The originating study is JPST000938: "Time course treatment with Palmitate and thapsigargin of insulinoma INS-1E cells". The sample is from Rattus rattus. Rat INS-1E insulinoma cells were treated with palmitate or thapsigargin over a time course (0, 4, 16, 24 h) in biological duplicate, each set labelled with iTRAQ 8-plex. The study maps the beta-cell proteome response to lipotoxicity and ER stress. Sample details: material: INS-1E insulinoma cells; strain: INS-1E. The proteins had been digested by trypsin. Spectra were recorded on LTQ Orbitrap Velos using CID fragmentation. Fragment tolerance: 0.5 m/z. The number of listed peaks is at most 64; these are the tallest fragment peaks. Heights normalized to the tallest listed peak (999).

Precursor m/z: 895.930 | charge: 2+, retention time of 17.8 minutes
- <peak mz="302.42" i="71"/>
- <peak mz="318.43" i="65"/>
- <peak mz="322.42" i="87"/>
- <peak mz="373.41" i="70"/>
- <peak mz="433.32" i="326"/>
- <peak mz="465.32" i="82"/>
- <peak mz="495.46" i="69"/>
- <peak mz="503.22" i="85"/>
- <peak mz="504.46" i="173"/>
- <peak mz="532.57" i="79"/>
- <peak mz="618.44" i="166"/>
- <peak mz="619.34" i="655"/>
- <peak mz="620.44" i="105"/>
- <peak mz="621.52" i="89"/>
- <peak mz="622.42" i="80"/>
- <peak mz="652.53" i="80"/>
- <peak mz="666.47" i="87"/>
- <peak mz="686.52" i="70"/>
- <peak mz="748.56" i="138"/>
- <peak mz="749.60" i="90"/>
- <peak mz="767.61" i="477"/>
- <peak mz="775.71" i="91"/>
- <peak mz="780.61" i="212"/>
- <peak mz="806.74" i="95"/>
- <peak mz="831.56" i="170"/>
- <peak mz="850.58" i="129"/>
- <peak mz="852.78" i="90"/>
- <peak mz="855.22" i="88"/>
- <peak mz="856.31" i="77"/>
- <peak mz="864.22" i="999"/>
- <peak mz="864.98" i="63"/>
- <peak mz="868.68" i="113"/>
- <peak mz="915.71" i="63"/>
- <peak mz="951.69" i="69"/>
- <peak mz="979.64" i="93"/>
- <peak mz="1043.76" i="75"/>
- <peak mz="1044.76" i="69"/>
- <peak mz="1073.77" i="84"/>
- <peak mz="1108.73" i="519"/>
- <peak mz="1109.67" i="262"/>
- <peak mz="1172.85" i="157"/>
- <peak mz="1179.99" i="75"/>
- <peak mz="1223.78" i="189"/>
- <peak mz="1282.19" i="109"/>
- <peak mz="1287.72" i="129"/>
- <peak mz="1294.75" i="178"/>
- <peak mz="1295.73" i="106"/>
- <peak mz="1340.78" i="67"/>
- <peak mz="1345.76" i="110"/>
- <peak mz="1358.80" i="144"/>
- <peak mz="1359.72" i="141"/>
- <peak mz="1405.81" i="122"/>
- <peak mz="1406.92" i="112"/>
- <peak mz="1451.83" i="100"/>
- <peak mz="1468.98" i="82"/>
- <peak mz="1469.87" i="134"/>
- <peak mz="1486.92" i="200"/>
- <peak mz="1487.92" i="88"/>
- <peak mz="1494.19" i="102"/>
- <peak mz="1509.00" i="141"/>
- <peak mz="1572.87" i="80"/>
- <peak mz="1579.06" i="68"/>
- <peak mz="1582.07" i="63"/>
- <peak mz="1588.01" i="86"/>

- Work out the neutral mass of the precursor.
  Taking the proton mass 1.00728 off the m/z and then multiplying by 2 gives 1789.845 Da.

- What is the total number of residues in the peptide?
  13 residues long.

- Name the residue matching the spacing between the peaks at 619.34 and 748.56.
  Between the peaks lies a gap of 129.22, matching glutamate (E), for which the residue mass is 129.04.

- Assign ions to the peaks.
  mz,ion
666.47,y6
767.61,y7
1043.76,y9
1172.85,y10
1287.72,y11
1358.80,y12
433.32,b1
504.46,b2
619.34,b3
748.56,b4
1345.76,b9
1340.78,y12-H2O
1108.73,b7-NH3
620.44,b3 M+1
1109.67,b7-NH3 M+1
1359.72,y12 M+1

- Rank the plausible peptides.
  [+304.2054]-QADEEM[+15.9949]TGYVATR - almost certain, 99%

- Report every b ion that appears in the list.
  b1, b2, b3, b4 and b9.